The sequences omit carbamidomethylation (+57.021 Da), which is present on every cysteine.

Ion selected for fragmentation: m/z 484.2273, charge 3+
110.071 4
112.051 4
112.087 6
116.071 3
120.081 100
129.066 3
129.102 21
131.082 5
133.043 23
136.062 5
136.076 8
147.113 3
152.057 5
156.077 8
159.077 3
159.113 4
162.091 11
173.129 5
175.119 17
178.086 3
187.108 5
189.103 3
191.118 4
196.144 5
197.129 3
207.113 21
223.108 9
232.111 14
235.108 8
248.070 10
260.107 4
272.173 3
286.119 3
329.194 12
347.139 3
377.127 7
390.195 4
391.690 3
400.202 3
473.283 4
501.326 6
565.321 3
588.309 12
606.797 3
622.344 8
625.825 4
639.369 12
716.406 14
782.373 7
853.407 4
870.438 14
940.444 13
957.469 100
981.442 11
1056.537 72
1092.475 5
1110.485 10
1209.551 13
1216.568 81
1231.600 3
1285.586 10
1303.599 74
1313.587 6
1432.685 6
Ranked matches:
#1 FSCVSACGPRPGR [99%]
Modified residues: only the fixed ones
Elemental formula: C59H95N21O18S2
Theoretical neutral mass: 1449.6605 Da
Mass error: -0.3 ppm
Share of listed intensity explained: 75%
Peptide ends: one end was not made by the enzyme
Residues the ladder does not order: G8-R10, P11-G12
Labelled peaks:
110.071 4 ?
112.051 4 ?
112.087 6 Imm-R-NH3
116.071 3 ?
120.081 100 Imm-F
129.066 3 ?
129.102 21 ?
131.082 5 internal-SA-CO
133.043 23 Imm-C(cam)
136.062 5 ?
136.076 8 ?
147.113 3 ?
152.057 5 ?
156.077 8 ?
159.077 3 internal-SA
159.113 4 internal-VS-CO
162.091 11 ?
173.129 5 ?
175.119 17 y1
178.086 3 ?
187.108 5 internal-VS
189.103 3 ?
191.118 4 ?
196.144 5 ?
197.129 3 ?
207.113 21 a2
223.108 9 ?
232.111 14 internal-CV-CO
235.108 8 b2
248.070 10 internal-SC
260.107 4 internal-CV
272.173 3 ?
286.119 3 ?
329.194 12 y3
347.139 3 internal-SCV
377.127 7 b3-H2O
390.195 4 ?
391.690 3 y7-NH3^2+
400.202 3 y7^2+
473.283 4 ?
501.326 6 ?
565.321 3 y5-NH3
588.309 12 ?
606.797 3 ?
622.344 8 y6-NH3
625.825 4 ?
639.369 12 y6
716.406 14 ?
782.373 7 y7-NH3
853.407 4 y8-NH3
870.438 14 y8
940.444 13 y9-NH3
957.469 100 y9
981.442 11 ?
1056.537 72 y10
1092.475 5 ?
1110.485 10 ?
1209.551 13 ?
1216.568 81 y11
1231.600 3 ?
1285.586 10 y12-H2O
1303.599 74 y12
1313.587 6 ?
1432.685 6 ?

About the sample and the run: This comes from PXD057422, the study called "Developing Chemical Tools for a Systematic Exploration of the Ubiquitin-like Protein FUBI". Taxonomy: Homo sapiens. Experimental condition: strain: HEK293T; material: cell lysate pulldown; extract: neutravidin affinity pulldown. Proteolytic enzyme: trypsin. The mass spectrometer used for acquisition was Orbitrap Exploris 480. Multiply charged fragments may be listed at their singly charged m/z, since the data were charge-deconvoluted.